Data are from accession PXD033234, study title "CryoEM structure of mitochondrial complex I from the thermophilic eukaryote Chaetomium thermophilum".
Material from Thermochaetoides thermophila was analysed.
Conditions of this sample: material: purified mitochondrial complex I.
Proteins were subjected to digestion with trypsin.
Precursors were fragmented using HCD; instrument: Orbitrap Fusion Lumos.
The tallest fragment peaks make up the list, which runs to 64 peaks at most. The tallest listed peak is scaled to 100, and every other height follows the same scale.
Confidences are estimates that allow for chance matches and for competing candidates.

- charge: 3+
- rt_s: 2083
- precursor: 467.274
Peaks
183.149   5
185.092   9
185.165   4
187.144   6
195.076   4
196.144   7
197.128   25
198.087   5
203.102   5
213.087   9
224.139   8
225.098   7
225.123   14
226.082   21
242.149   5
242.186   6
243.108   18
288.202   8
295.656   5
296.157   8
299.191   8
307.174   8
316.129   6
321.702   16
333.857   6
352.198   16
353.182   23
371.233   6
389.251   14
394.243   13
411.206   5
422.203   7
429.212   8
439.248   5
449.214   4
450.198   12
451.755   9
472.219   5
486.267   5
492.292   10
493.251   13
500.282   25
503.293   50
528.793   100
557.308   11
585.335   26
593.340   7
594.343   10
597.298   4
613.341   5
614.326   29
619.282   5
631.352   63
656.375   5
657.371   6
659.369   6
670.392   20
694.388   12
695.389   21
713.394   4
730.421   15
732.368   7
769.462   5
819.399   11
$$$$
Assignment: IKEWLVQNTIR (99%)
Modified residues: none
Theoretical neutral mass: 1398.7983 Da
Share of listed intensity explained: 31%
Backbone bonds with an ion: 7 of 10
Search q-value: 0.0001
Precursor neutral mass: 1398.800 Da
Interpreted peaks:
242.186	b2
288.202	y2
307.174	y5-H2O++
389.251	y3
411.206	int(EWL-H2O)
429.212	int(EWL)
486.267	y4-NH3
503.293	y4
557.308	b4
614.326	y5-NH3
631.352	y5
670.392	b5
713.394	y6-NH3
730.421	y6
769.462	b6